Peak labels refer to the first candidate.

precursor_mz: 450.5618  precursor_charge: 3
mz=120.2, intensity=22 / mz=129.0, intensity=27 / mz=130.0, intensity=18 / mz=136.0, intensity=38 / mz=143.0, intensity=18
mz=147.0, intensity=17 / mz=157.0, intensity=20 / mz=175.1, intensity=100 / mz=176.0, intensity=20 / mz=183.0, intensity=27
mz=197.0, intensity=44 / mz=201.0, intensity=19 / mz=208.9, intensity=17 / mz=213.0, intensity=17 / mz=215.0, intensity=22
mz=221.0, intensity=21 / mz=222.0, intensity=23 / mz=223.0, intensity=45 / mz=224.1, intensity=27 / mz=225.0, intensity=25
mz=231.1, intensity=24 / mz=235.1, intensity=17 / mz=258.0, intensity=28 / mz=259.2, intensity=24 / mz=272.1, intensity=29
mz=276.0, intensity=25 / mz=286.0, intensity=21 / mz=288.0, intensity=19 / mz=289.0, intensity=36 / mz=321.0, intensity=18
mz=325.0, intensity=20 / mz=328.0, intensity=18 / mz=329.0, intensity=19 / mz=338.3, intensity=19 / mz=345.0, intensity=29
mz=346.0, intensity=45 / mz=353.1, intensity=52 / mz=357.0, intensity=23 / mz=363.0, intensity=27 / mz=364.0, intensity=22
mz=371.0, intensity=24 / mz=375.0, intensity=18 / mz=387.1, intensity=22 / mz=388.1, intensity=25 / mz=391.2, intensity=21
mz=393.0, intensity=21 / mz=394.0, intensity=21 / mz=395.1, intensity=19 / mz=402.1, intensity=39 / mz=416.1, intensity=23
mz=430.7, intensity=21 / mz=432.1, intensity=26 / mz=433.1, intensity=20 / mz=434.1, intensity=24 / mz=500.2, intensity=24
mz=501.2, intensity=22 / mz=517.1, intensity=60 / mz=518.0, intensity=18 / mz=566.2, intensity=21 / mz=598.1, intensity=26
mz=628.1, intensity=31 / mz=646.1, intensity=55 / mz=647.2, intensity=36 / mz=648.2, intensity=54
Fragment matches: 175.1 [y1], 215.0 [a2], 289.0 [y2], 353.1 [b6^2+ or b3-H2O], 371.0 [b3], 402.1 [y3], 517.1 [y4], 518.0 [y4 iso1], 646.1 [y5]
Leading candidate: ELQFSVEDINR
Certainty: almost certain
Modified residues: none; Formula: C58H92N16O21; Precursor error: +0.9 ppm; Intensity explained: 23%; Bonds covered: 6 of 10; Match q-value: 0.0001; Neutral mass: 1348.664 Da

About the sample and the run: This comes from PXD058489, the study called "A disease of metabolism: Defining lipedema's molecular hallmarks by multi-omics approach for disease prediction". Source organism: Homo sapiens. The sample: run type: fraction series; material: subcutaneous adipose tissue; fraction: gel slice 1. Protease: trypsin. Mass spectrometer used: Orbitrap Fusion Lumos. Low-resolution MS/MS; allow 0.5 m/z on fragment masses.